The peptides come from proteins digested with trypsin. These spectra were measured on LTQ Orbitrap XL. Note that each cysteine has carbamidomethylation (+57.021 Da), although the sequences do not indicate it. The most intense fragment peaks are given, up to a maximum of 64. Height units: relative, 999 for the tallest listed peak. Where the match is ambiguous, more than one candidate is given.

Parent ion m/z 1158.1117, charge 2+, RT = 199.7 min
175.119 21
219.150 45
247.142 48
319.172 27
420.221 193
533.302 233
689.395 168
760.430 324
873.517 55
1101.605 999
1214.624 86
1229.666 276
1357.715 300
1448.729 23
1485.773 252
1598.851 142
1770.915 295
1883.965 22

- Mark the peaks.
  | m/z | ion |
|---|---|
| 175.119 | y(1) |
| 219.150 | a(2) |
| 247.142 | b(2) |
| 319.172 | y(3) |
| 420.221 | y(4) |
| 533.302 | y(5) |
| 689.395 | y(7) |
| 760.430 | y(8) |
| 873.517 | y(9) |
| 1101.605 | y(11) |
| 1214.624 | b(11) |
| 1229.666 | y(12) |
| 1357.715 | y(13) |
| 1485.773 | y(14) |
| 1598.851 | y(15) |
| 1770.915 | y(17) |
| 1883.965 | y(18) |

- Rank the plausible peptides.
  FVGQLGDLQQQPMIAGVITGSR
Chance of being right: 99%
Also possible: -